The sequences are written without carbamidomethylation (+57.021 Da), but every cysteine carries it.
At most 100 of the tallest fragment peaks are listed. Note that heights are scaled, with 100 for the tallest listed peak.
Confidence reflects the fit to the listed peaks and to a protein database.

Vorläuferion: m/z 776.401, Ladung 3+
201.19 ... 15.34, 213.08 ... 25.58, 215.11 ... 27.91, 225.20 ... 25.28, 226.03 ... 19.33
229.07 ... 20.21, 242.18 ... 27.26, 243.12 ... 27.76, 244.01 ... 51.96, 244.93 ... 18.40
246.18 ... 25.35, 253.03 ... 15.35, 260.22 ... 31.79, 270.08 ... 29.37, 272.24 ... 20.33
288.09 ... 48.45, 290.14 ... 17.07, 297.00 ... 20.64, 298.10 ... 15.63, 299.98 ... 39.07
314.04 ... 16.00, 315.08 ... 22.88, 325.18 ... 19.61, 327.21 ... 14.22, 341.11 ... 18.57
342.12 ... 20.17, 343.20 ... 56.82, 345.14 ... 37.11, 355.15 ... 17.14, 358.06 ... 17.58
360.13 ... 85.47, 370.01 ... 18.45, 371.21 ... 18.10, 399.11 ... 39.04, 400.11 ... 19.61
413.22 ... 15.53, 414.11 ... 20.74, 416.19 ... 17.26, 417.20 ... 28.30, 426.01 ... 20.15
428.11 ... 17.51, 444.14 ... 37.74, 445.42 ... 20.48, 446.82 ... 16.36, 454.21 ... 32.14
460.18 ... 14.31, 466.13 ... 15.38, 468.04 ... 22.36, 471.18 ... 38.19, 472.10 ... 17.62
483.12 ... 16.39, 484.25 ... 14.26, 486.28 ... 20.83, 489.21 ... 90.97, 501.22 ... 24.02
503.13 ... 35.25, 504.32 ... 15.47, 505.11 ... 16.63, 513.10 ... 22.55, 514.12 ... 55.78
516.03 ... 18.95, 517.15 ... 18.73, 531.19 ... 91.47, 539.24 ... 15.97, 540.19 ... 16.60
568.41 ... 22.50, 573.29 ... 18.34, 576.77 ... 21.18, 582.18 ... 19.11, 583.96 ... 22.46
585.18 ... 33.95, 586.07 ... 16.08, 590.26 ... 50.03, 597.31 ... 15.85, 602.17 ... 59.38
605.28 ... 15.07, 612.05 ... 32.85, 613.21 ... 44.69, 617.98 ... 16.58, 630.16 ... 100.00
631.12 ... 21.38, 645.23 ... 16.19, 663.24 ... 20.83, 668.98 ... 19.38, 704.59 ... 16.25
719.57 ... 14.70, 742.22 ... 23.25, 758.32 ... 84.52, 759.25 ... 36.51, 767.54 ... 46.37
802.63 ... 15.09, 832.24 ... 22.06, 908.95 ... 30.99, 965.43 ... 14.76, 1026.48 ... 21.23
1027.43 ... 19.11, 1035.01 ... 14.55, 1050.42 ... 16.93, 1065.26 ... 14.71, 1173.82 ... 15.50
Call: KLIENNEALEFGHSLEDQIK, probability 0.60; or ETGEYVKDFSWDIIVTSPLK, probability 0.05; or other, probability 0.35
The evidence is split between these peptides.
Observed mass: 2326.181 Da
Fragment annotation (first sequence): 225.20 = b2-17, 242.18 = b2 or y2-18, 260.22 = y2, 299.98 = b5^2, 327.21 = a3, 355.15 = b3, 486.28 = y4-17, 503.13 = y4, 504.32 = y4 isotope, 1026.48 = y9

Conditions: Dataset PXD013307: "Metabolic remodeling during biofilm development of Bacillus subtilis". The biological source of the sample is Bacillus subtilis subsp. subtilis NCIB 3610 = ATCC 6051 = DSM 10. Cleavage enzyme: trypsin. How were the ions fragmented? By HCD. Fragments were measured at unit resolution, so match them within 0.5 m/z.